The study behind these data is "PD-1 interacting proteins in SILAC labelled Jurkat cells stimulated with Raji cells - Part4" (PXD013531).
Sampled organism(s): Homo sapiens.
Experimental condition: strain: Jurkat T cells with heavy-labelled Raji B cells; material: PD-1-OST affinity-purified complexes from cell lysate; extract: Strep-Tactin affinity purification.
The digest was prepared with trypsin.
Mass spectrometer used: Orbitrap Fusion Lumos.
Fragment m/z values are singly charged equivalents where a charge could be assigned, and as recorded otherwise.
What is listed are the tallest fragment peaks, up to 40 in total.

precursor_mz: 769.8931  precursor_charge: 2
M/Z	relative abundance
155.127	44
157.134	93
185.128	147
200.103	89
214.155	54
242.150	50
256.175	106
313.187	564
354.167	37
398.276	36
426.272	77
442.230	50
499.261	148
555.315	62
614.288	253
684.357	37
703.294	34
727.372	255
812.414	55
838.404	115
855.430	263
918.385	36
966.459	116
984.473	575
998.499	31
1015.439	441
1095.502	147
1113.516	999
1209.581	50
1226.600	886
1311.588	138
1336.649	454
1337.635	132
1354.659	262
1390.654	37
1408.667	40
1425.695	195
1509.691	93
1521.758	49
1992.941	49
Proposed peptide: IAQLEEQLDNETK[+8.0142]
Confidence: very high
Precursor error: +0.1 ppm
Intensity explained: 87%
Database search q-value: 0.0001
Species: Homo sapiens
Precursor neutral mass: 1537.772 Da
Residues whose order the peaks leave open: N10-E11
Fragment ions: y9 (1113.516); y10 (1226.600); y8 (984.473); b3 (313.187); y11-H2O (1336.649); y7 (855.430); y11 (1354.659); y6 (727.372); y5 (614.288); y12 (1425.695); y4 (499.261); b2 (185.128); y9-H2O (1095.502); y11-NH3 (1337.635); y8-H2O (966.459); y7-NH3 (838.404); y2 (256.175); a2 (157.134); int. AQ (200.103); b4 (426.272); b5 (555.315); b7 (812.414); int. QL-CO (214.155); int. AQLE (442.230); y10-NH3 (1209.581); int. QL (242.150); y1 (155.127); y12-NH3 (1408.667); b6 (684.357); a4 (398.276)